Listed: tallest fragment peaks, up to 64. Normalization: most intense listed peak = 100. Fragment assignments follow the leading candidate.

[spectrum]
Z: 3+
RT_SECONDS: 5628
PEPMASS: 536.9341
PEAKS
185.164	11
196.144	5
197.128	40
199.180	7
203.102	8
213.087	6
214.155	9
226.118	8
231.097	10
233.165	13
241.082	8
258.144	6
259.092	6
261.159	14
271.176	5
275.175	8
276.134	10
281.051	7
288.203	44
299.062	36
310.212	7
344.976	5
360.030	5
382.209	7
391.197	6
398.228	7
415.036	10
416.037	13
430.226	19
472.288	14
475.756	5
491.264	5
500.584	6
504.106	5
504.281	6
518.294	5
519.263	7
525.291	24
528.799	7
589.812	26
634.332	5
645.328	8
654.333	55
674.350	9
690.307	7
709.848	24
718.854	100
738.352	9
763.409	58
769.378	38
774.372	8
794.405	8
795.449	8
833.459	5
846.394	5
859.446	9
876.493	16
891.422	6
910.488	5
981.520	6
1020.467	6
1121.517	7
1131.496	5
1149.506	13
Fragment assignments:
288.203 → y2 +IR
518.294 → y4 +TE
794.405 → y6 +EF
475.756 → y7^2+ +R
525.291 → y8^2+ +V
589.812 → y9^2+ +E
654.333 → y10^2+ +E
718.854 → y11^2+ +E
769.378 → y12^2+ +T
271.176 → y2-17
645.328 → y10-18^2+
709.848 → y11-18^2+
Likeliest peptide: ATEEEVREFTEIR
Certainty: almost certain
Molecular formula: C68H109N19O26; Calculated mass: 1607.7791 Da; Cleavages seen: 9 of 12; Protein match: PSP1 C-terminal domain-containing protein (CT0968, Q8KDS6); Location: 113-125; Order not shown by the fragments: E8-F9, T10-E11, I12-R13

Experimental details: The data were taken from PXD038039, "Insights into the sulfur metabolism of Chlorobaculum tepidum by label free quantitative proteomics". The biological source of the sample is Chlorobaculum tepidum TLS. Label-free proteomics of the green sulfur bacterium Chlorobaculum tepidum at different metabolic states: sulfur production (10 h), start (20 h) and end (40 h) of sulfur consumption after incubation. Whole cell lysates and purified extracellular sulfur globules were analysed. Digested with trypsin. Ions fragmented via HCD.